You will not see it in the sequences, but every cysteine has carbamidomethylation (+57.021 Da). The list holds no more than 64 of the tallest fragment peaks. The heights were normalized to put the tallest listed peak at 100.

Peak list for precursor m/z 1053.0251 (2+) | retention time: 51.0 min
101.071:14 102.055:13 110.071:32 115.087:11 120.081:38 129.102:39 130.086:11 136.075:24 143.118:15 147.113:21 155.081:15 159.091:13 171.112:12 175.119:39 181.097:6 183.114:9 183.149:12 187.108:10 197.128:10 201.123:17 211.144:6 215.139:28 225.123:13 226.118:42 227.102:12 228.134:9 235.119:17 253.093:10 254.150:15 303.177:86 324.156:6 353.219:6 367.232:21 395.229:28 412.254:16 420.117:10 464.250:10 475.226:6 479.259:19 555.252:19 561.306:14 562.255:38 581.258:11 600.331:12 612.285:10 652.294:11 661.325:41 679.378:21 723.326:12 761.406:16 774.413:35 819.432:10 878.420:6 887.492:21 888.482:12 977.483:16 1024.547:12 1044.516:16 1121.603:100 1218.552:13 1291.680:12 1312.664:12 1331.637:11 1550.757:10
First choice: [Gln->pyro-Glu]-QGLLCGSDGLPHLIVSGDQR (secure)
Mods: cyclisation to pyroglutamate on the N-terminus; Precursor error: -0.7 ppm; Matched intensity: 54%; Precursor neutral mass: 2104.036 Da
Interpreted peaks:
101.071,immonium Q
110.071,immonium H
143.118,internal GL-CO
171.112,internal GL
175.119,y1
183.149,internal LP-CO
187.108,internal VS
211.144,internal LP
235.119,internal PH
254.150,a3
303.177,y2
367.232,a4
395.229,b4
420.117,internal CGSD
475.226,y4
555.252,b5
561.306,y10^2+
562.255,y5
612.285,b6
661.325,y6
774.413,y7
887.492,y8
1024.547,y9
1044.516,precursor-NH3^2+
1121.603,y10
1218.552,b12
1331.637,b13

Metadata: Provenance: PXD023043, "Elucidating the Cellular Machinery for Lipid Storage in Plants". The sample material stems from Nicotiana benthamiana. Recorded for this sample: material: leaf GFP affinity capture eluate; extract: GFP-Trap pull-down, in-gel trypsin digest. Protease for the digest: trypsin. The mass spectrometer used for acquisition was Q Exactive.